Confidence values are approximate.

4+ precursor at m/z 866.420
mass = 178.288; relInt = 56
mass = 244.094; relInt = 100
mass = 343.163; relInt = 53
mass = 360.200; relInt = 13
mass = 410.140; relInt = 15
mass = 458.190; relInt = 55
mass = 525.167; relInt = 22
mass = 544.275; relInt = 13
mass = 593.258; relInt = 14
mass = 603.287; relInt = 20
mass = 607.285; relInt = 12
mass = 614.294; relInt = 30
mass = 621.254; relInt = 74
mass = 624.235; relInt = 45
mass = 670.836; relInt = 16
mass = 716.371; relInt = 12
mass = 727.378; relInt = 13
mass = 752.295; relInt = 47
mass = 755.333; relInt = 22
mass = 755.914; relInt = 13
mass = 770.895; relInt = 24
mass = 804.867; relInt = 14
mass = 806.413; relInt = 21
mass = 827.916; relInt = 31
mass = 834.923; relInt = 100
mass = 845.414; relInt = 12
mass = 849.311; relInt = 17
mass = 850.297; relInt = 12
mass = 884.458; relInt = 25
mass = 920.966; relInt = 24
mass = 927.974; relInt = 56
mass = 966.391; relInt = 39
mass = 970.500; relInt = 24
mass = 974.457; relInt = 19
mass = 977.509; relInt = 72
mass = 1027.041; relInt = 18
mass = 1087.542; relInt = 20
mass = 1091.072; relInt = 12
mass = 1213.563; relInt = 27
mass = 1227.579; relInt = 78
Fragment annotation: no ion series assigned
First choice: unidentified

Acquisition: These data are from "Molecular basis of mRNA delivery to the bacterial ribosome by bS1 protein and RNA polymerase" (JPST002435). The analysed material came from Escherichia coli. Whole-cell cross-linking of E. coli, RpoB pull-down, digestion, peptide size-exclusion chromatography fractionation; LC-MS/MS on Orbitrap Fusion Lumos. Conditions of this sample: fraction: peptide SEC fraction 6. Protein cleavage by trypsin. MS instrument: Orbitrap Fusion Lumos | fragmentation: HCD.